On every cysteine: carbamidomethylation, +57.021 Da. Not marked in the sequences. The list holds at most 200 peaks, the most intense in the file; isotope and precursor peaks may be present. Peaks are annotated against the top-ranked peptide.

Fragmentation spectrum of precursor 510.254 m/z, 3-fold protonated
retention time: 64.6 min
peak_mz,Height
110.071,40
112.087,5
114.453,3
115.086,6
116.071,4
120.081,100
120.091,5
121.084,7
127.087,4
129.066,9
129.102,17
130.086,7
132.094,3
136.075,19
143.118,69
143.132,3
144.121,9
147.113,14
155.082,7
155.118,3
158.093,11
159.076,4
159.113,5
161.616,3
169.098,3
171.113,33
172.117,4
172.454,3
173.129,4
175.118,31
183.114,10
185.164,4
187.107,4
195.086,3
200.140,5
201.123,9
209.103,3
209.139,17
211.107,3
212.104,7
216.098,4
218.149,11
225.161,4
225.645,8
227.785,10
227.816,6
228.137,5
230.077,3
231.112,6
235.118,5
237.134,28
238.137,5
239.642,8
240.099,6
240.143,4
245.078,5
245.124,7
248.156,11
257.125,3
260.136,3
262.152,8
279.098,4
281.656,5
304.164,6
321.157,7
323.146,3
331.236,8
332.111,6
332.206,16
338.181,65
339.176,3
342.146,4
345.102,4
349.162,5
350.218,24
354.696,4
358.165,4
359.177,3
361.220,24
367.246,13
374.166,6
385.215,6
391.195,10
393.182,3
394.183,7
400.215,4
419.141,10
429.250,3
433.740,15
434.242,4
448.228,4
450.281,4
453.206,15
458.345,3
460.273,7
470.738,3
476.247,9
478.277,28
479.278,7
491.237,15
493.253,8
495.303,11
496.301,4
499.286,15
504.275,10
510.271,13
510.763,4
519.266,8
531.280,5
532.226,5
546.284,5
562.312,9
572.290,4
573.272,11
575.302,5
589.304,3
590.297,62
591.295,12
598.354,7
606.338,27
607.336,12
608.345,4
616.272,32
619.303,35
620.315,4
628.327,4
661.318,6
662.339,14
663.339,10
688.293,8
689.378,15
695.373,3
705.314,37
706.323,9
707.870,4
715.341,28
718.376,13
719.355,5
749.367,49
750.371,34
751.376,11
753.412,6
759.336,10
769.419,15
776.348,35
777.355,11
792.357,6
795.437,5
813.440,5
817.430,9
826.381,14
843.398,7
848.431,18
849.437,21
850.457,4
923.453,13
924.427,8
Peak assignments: 175.12 -> y1 +R, 262.15 -> y2 +S, 361.22 -> y3 +V, 476.25 -> y4 +D, 590.30 -> y5 +N, 705.31 -> y6 +D, 776.35 -> y7 +A, 237.13 -> b2 +HV, 350.22 -> b3 +L, 478.28 -> b4 +Q, 239.64 -> b4^2+, 606.34 -> b5 +Q, 753.41 -> b6 +F, 158.09 -> y1-NH3, 245.12 -> y2-NH3, 573.27 -> y5-NH3, 688.29 -> y6-NH3, 759.34 -> y7-NH3, 453.21 -> y8-H2O^2+, 332.21 -> b3-H2O, 460.27 -> b4-H2O, 589.30 -> b5-NH3, 209.14 -> a2, 450.28 -> a4, 345.10 -> internal-DND, 110.07 -> imm(H), 112.09 -> imm(R-NH3), 120.08 -> imm(F), 121.08 -> imm(F) iso1, 238.14 -> b2 iso1, 240.14 -> b4^2+ iso1, 479.28 -> b4 iso1, 591.30 -> y5 iso1, 607.34 -> b5 iso1, 608.35 -> b5 iso2, 706.32 -> y6 iso1, 777.36 -> y7 iso1
Top hit: HVLQQFADNDVSR (prob. 99%)
Molecular formula: C65H101N21O22
Calculated mass: 1527.7430 Da
Explained intensity: 37%
Bonds covered: 11 of 12
Protein match: Peroxisomal multifunctional enzyme type 2 (Hsd17b4, P51660)
Species: Mus musculus
Neutral mass: 1527.740 Da
Order not fixed by the main ion series: H1-V2

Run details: In terms of species, the sample is from Mus musculus. Digestion was done with trypsin. Instrument: Orbitrap Exploris 480, HCD.